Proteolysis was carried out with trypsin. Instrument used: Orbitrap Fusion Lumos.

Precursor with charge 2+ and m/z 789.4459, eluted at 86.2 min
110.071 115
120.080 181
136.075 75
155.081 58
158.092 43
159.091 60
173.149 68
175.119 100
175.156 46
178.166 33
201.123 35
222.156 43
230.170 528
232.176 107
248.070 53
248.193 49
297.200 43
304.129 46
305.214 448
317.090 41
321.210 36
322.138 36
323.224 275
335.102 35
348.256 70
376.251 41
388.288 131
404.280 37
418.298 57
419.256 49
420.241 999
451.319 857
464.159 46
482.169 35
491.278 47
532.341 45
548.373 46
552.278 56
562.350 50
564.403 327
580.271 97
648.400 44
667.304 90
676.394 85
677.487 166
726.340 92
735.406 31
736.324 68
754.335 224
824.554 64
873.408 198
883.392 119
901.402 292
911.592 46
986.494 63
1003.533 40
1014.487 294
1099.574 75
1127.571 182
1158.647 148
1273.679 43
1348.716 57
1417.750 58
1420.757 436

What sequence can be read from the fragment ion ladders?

The 2+ precursor at m/z 789.4459 corresponds to a neutral mass of 1576.877 Da.

Here is the y series, read from the C-terminus and starting from water plus a proton (19.018):
y1 451.319: +432.301 = K(+304.21)
y2 564.403: +113.084 = L/I
y3 677.487: +113.084 = L/I
y4 824.554: +147.067 = F
y5 911.592: +87.038 = S
y7 1158.647: +247.055 = a gap that fits C(+57.02) + S (order open)
Step from the last y ion to MH+: 419.24 = possibly D, after taking off the terminal +304.21

b series from the N-terminal end, starting value H+ (1.007):
b1 420.241: +419.234 = possibly D, after taking off the terminal +304.21
b2 580.271: +160.030 = C(+57.02)
b3 667.304: +87.033 = S
b4 754.335: +87.031 = S
b5 901.402: +147.067 = F
b6 1014.487: +113.085 = L/I
b7 1127.571: +113.084 = L/I
Remaining mass between the last b ion and MH+ - H2O: 432.30 = K(+304.21)

Combined: [gap 419.234]C[+57.0215]SSFLLK[+304.2071]. These steps give only the mass of each gap. I and L are not distinguished.

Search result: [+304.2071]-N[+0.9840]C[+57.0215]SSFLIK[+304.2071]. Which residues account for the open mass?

419.234 Da is [+304.2071]-N[+0.9840], whose residues add up to 419.234.
Total: 1576.878 Da calculated, 1576.877 Da from the precursor.

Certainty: 99%
Fragment assignments:
  120.080 immonium F
  248.070 int. C[+57.0215]S
  304.129 int. SSF-18
  305.214 cleaved tag
  317.090 int. C[+57.0215]SS-18
  322.138 int. SSF
  335.102 int. C[+57.0215]SS
  420.241 b1
  451.319 y1
  482.169 int. C[+57.0215]SSF
  552.278 a2
  564.403 y2
  580.271 b2
  667.304 b3
  677.487 y3
  726.340 a4
  736.324 b4-18
  754.335 b4
  824.554 y4
  873.408 a5
  883.392 b5-18
  901.402 b5
  911.592 y5
  986.494 a6
  1014.487 b6
  1099.574 a7
  1127.571 b7
  1158.647 y7